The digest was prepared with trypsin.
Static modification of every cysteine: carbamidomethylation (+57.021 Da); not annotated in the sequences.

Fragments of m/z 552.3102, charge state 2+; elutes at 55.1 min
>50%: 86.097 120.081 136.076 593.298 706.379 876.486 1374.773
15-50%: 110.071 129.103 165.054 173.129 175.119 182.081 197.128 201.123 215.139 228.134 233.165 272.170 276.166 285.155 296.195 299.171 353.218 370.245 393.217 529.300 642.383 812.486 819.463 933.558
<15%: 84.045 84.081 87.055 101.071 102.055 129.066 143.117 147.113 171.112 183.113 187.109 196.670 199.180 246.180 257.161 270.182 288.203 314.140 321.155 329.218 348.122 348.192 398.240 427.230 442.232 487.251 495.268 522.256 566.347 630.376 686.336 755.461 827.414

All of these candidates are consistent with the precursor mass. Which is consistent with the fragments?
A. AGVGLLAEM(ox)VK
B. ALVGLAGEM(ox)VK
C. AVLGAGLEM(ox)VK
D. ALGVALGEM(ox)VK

A.

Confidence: 0.99
Annotation: 147.11 = y1, 246.18 = y2, 393.22 = y3, 522.26 = y4, 593.30 = y5, 706.38 = y6, 819.46 = y7, 876.49 = y8, 129.07 = b2, 228.13 = b3, 285.16 = b4, 398.24 = b5, 129.10 = y1-H2O, 329.22 = y3-CH4SO, 529.30 = y5-CH4SO, 642.38 = y6-CH4SO, 755.46 = y7-CH4SO, 812.49 = y8-CH4SO, 101.07 = a2, 257.16 = a4, 370.25 = a5, 270.18 = int(VGL), 348.12 = int(AEM(ox)), 84.05 = immonium E-H2O, 84.08 = immonium K-NH3, 86.10 = immonium L/I, 102.06 = immonium E